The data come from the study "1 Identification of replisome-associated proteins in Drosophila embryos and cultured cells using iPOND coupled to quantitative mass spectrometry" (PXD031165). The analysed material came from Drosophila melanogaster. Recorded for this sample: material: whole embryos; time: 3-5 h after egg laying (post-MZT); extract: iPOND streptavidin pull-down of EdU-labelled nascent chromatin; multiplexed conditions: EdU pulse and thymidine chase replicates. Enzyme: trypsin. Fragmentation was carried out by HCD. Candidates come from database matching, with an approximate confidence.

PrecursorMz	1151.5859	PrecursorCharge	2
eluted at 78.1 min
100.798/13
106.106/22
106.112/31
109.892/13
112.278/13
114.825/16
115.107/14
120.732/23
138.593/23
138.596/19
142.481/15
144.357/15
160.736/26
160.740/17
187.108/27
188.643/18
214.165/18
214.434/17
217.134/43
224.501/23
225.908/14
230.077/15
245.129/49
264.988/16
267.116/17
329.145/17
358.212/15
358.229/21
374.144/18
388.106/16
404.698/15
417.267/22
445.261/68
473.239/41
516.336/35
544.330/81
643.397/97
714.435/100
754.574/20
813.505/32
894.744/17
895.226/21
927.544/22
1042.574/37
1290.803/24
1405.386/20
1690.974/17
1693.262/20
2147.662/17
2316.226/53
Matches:
1) [TMT6plex]-GASVVAVNDPFIDVNYMVY (confidence 90%)
Monoisotopic mass: 2301.1554 Da | Intensity explained: 43% | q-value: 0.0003 | Protein's organism: Drosophila melanogaster | Peptide ends: one end was not made by the enzyme
Peak annotations:
| m/z | ion |
|---|---|
| 329.145 | int(VND) |
| 358.212 | int(PFI) |
| 358.229 | b2 |
| 417.267 | a3 |
| 445.261 | b3 |
| 473.239 | int(DPFI) |
| 516.336 | a4 |
| 544.330 | b4 |
| 643.397 | b5 |
| 714.435 | b6 |
| 813.505 | b7 |
| 927.544 | b8 |
| 1042.574 | b9 |